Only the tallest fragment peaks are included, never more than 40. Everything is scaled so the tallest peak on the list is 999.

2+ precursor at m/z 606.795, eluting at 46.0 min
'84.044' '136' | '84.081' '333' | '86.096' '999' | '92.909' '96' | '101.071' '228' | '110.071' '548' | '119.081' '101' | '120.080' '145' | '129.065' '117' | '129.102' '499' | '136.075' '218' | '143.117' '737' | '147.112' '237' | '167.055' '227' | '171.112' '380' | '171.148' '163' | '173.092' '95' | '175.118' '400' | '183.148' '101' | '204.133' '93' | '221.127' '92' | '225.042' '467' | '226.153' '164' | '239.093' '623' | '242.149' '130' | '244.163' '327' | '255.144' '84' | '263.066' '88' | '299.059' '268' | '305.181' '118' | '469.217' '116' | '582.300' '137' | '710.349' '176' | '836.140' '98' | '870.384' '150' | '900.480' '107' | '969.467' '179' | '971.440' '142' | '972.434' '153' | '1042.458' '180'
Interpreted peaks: y1 +R (175.118); y3 +YM (469.217); y4 +L (582.300); y5 +Q (710.349); y6 +C[Carbamidomethyl] (870.384); y7 +T (971.440); y8 +A (1042.458); b2 +GI (171.112); b3 +A (242.149); a2 (143.117); Imm-Q-NH3 (84.044); Imm-L/I (86.096); Imm-Q (101.071); Imm-Y (136.075)
Ranking:
#1 GIATC[Carbamidomethyl]QLYMR (high)
Mods: carbamidomethylation on C5
Formula: C51H85N15O15S2
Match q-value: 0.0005
Species: Nitrospira moscoviensis
Neutral mass: 1211.575 Da

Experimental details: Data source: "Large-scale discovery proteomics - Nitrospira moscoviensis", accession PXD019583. The origin of the sample is Nitrospira moscoviensis. Proteolytic enzyme: trypsin. Analysis was carried out on Q Exactive.